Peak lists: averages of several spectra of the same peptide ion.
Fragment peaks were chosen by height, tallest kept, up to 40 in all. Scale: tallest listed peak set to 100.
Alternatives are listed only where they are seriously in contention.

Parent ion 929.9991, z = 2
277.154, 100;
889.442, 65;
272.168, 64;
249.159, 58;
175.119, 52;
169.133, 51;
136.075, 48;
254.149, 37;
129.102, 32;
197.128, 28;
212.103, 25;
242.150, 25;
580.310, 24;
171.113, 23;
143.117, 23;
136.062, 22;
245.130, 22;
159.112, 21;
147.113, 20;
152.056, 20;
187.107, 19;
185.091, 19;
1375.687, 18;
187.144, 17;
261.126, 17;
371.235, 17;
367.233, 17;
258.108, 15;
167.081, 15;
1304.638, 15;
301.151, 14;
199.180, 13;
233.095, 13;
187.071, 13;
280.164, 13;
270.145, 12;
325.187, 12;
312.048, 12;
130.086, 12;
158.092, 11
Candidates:
1. GITLVATSNIPPDELYR [good, 90%]
Elemental formula: C83H135N21O27
Intensity explained: 33%
Cleavages seen: 6 of 16
Residues whose order the peaks leave open: G1-I2, T3-V5, T7-I10, P11-D13, E14-Y16
Ions assigned:
136.08	immonium Y
143.12	a2
158.09	y1-NH3
171.11	b2
175.12	y1
254.15	b3-H2O
325.19	int(NIP)
367.23	b4-H2O
580.31	y4
889.44	y7
1304.64	y11
1375.69	y12

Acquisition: Species of origin: Escherichia coli. Ions fragmented via HCD.